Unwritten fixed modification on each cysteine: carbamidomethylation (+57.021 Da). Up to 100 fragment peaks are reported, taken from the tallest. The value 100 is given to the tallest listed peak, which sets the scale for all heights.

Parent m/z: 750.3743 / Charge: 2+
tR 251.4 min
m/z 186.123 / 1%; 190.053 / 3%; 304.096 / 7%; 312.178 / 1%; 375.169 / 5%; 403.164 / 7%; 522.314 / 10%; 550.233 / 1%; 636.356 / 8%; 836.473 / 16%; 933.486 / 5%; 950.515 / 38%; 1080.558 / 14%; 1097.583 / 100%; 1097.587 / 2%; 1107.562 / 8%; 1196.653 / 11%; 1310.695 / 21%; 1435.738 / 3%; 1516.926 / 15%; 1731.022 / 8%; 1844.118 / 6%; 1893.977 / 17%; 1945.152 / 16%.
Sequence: (+42.01)-M(+15.99)NVFNSLNPLHR
Chance of being right: 99%
Not ruled out: -
PTMs: acetylation on the N-terminus and oxidation on M1
Precursor mass error: -0.7 ppm
Matched intensity: 46%
Backbone bonds with an ion: 8 of 11
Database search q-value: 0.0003
From protein: protein-serine/threonine phosphatase (LOC112295299, A9RMR0)
Residues: 1-12
Neutral mass: 1498.734 Da
Residues whose order the peaks leave open: S6-L7, P9-L10, H11-R12
Assignments:
m/z 950.515: y8
m/z 1310.695: y11
m/z 836.473: y7
m/z 1080.558: y9-NH3
m/z 1196.653: y10
m/z 522.314: y4
m/z 636.356: y5
m/z 304.096: b2
m/z 403.164: b3
m/z 375.169: a3
m/z 933.486: y8-NH3
m/z 190.053: b1
m/z 1097.587: y9
m/z 550.233: b4
m/z 312.178: y2

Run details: The sample was obtained from Physcomitrium patens. Protease for the digest: trypsin. Data acquired on LTQ Orbitrap Velos.